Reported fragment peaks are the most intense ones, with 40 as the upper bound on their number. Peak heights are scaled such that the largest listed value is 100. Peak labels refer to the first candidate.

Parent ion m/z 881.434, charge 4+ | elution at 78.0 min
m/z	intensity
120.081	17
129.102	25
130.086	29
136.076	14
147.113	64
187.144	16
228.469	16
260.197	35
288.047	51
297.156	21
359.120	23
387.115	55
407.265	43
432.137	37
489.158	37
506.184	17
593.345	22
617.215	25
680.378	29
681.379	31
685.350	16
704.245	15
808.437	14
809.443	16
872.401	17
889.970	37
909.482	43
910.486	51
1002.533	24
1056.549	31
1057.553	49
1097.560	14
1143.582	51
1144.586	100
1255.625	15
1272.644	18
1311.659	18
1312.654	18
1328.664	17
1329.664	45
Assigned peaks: 120.081 (F immonium), 129.102 (y1-H2O), 130.086 (y1-NH3), 136.076 (Y immonium), 147.113 (y1), 187.144 (a2), 260.197 (y2), 889.970 (y16 2+), 1097.560 (y10)
Best candidate: TLYDHVDEVTCLAFHPTEQILASGSRDYTLK (60%)
Precursor neutral mass: 3521.707 Da

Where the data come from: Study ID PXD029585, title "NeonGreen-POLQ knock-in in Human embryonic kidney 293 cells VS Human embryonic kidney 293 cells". Taxonomy: Homo sapiens. Recorded for this sample: strain: HEK-293T; material: nuclear extract; extract: mNeonGreen-Trap immunoprecipitation. The proteins underwent trypsin digestion. Acquired on Orbitrap Exploris 480 with HCD.